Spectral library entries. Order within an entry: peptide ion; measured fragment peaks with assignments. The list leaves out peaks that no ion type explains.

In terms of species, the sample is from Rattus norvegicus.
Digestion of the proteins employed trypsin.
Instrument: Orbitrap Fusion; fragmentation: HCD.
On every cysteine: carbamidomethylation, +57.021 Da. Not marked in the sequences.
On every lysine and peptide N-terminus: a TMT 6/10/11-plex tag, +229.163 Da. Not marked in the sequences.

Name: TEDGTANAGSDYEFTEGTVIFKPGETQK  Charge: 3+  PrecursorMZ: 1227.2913
[120.081, 0.085] "immonium F"
[136.075, 0.155] "immonium Y"
[186.087, 0.042] "internal AN"
[230.170, 1.000] "intact tag"
[231.097, 0.043] "internal TE"
[231.112, 0.041] "internal FT-H2O"
[249.123, 0.033] "internal FT"
[270.108, 0.030] "internal TEG-H2O"
[284.124, 0.030] "internal PGE"
[288.119, 0.043] "internal TEG"
[293.113, 0.059] "internal YE"
[303.223, 0.073] "a(1)"
[331.125, 0.038] "internal AGSD"
[331.218, 0.087] "b(1)"
[376.276, 0.165] "y(1)"
[432.266, 0.055] "a(2)"
[460.261, 0.127] "b(2)"
[504.335, 0.105] "y(2)"
[575.288, 0.478] "b(3)"
[605.382, 0.120] "y(3)"
[618.419, 0.033] "internal IFK"
[623.383, 0.029] "y(7)++"
[632.309, 0.127] "b(4)"
[705.362, 0.105] "a(5)"
[715.346, 0.080] "b(5)-H2O"
[733.357, 0.234] "b(5)"
[734.426, 0.037] "y(4)"
[776.399, 0.078] "a(6)"
[786.384, 0.032] "b(6)-H2O"
[791.446, 0.057] "y(5)"
[804.394, 0.217] "b(6)"
[870.489, 0.043] "y(6)-H2O"
[888.499, 0.532] "y(6)"
[890.441, 0.047] "a(7)"
[900.426, 0.034] "b(7)-H2O"
[918.437, 0.284] "b(7)"
[961.479, 0.034] "a(8)"
[989.474, 0.120] "b(8)"
[1046.495, 0.072] "b(9)"
[1133.527, 0.030] "b(10)"
[1231.532, 0.039] "b(11)-NH3"
[1245.754, 0.030] "y(7)"
[1248.553, 0.167] "b(11)"
Confidence in the match: 0.99

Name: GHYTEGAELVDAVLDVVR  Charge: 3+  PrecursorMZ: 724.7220
[136.076, 0.189] "immonium Y"
[175.119, 0.195] "y(1)"
[187.071, 0.047] "internal EG"
[201.087, 0.032] "internal AE"
[215.103, 0.055] "internal VD"
[230.170, 0.035] "intact tag"
[257.161, 0.075] "y(2)-NH3"
[258.108, 0.032] "internal EGA"
[274.187, 0.042] "y(2)"
[286.140, 0.118] "internal VDA"
[287.192, 0.055] "b(1)"
[288.119, 0.075] "internal TEG"
[294.161, 0.073] "b(3)++"
[328.187, 0.103] "internal LVD"
[335.680, 0.228] "b(4)-H2O++"
[344.685, 0.252] "b(4)++"
[373.256, 0.325] "y(3)"
[385.209, 0.036] "internal VDAV"
[396.256, 0.113] "a(2)"
[399.224, 0.074] "internal LVDA"
[400.201, 0.117] "b(5)-H2O++"
[409.206, 0.175] "b(5)++"
[424.251, 0.467] "b(2)"
[428.712, 0.268] "b(6)-H2O++"
[437.717, 1.000] "b(6)++"
[464.230, 0.075] "b(7)-H2O++"
[471.256, 0.031] "y(4)-NH3"
[473.236, 0.355] "b(7)++"
[488.283, 0.100] "y(4)"
[528.752, 0.067] "b(8)-H2O++"
[537.757, 0.340] "b(8)++"
[559.320, 0.096] "a(3)"
[587.315, 0.249] "b(3)"
[594.299, 0.046] "b(9)++"
[601.367, 0.168] "y(5)"
[670.352, 0.032] "b(4)-H2O"
[688.362, 0.115] "b(4)"
[700.435, 0.135] "y(6)"
[771.472, 0.340] "y(7)"
[789.410, 0.032] "a(5)"
[817.405, 0.103] "b(5)"
[874.426, 0.126] "b(6)"
[886.499, 0.465] "y(8)"
[917.468, 0.067] "a(7)"
[945.463, 0.139] "b(7)"
[985.567, 0.271] "y(9)"
[1046.510, 0.042] "a(8)"
[1074.505, 0.186] "b(8)"
[1098.650, 0.099] "y(10)"
[1187.589, 0.030] "b(9)"
[1227.692, 0.039] "y(11)"
Confidence in the match: 0.99

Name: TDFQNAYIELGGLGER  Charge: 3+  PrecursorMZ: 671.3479
[120.081, 0.524] "immonium F"
[136.076, 0.579] "immonium Y"
[158.092, 0.098] "y(1)-NH3"
[175.119, 0.244] "y(1)"
[215.139, 0.105] "internal IE-CO"
[230.170, 1.000] "intact tag"
[243.134, 0.067] "internal IE"
[344.157, 0.084] "y(3)-NH3"
[446.245, 0.251] "b(2)"
[531.288, 0.120] "y(5)"
[565.318, 0.065] "a(3)"
[588.310, 0.506] "y(6)"
[593.314, 0.351] "b(3)"
[701.395, 0.354] "y(7)"
[721.372, 0.264] "b(4)"
[812.427, 0.065] "y(8)-H2O"
[830.437, 0.380] "y(8)"
[835.417, 0.166] "b(5)"
[878.459, 0.170] "a(6)"
[906.452, 0.304] "b(6)"
[943.522, 0.281] "y(9)"
[1041.518, 0.092] "a(7)"
[1069.518, 0.163] "b(7)"
[1106.582, 0.159] "y(10)"
Confidence in the match: 0.99